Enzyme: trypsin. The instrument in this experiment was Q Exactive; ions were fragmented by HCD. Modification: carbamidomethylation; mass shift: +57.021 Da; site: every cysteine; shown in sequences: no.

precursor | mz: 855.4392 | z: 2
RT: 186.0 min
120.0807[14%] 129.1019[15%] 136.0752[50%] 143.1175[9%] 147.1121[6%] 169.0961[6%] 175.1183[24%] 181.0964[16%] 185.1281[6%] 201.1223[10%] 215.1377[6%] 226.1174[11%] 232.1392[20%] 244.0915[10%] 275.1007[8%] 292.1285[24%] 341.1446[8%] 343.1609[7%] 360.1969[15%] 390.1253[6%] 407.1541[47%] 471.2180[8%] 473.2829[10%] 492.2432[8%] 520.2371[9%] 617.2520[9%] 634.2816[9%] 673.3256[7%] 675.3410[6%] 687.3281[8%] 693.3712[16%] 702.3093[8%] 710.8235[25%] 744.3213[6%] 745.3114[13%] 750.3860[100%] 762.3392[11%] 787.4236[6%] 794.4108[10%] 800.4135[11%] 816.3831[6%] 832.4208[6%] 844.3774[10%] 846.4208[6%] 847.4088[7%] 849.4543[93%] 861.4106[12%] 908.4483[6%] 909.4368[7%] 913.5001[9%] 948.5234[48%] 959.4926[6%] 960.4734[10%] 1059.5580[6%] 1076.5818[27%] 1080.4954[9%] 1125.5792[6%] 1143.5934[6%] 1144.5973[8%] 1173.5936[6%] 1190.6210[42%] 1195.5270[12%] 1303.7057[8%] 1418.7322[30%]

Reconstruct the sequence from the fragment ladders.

The neutral mass calculated from the precursor m/z 855.4392 and charge 2+ is 1708.864 Da.

y fragments, read from the C-terminus, starting with one water and one proton (19.018):
y1 175.1183: +156.1005 = R
y2 232.1392: +57.0209 = G
y3 360.1969: +128.0577 = Q
y4 473.2829: +113.0860 = L/I
y6 693.3712: +220.0883 = a gap that may be G + Y (this step gives no order)
y7 750.3860: +57.0148 = G
y8 849.4543: +99.0683 = V
y9 948.5234: +99.0691 = V
y10 1076.5818: +128.0584 = Q
y11 1190.6210: +114.0392 = N
y12 1303.7057: +113.0847 = L/I
y13 1418.7322: +115.0265 = D
MH+ minus the last y ion: 291.14 = a gap that may be K + Y, or Q + Y (this step gives no order)

b ladder from the N-terminus, baseline proton = 1.007:
b2 292.1285: +291.1212 = a gap that may be Q + Y (this step gives no order)
b3 407.1541: +115.0256 = D
b4 520.2371: +113.0830 = L/I
b5 634.2816: +114.0445 = N
b6 762.3392: +128.0576 = Q
b7 861.4106: +99.0714 = V
b8 960.4734: +99.0628 = V

What the steps support is {291.1212}DLNQVVG{220.0883}LQGR; they leave the rest open. Mass does not tell L from I, so L stands for either.

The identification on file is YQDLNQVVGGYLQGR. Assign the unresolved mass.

The gap of 291.1212 is YQ, calculated 291.122.
The gap of 220.0883 is GY, calculated 220.085.
The whole peptide comes to 1708.853 Da, against 1708.864 measured.

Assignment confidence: good
Marked peaks: y1 (175.1183) | y2 (232.1392) | y3 (360.1969) | y4 (473.2829) | y6 (693.3712) | y7 (750.3860) | y8 (849.4543) | y9 (948.5234) | y10 (1076.5818) | y11 (1190.6210) | y12 (1303.7057) | y13 (1418.7322) | b2 (292.1285) | b3 (407.1541) | b4 (520.2371) | b5 (634.2816) | b6 (762.3392) | b7 (861.4106) | b8 (960.4734) | y8-NH3 (832.4208) | y10-NH3 (1059.5580) | y11-NH3 (1173.5936) | b2-NH3 (275.1007) | b3-NH3 (390.1253) | b5-NH3 (617.2520) | b6-H2O (744.3213) | b6-NH3 (745.3114) | b7-NH3 (844.3774) | a4 (492.2432) | precursor-H2O++ (846.4208) | internal QD (244.0915) | internal DLN (343.1609) | internal QDLN (471.2180) | imm Y (136.0752)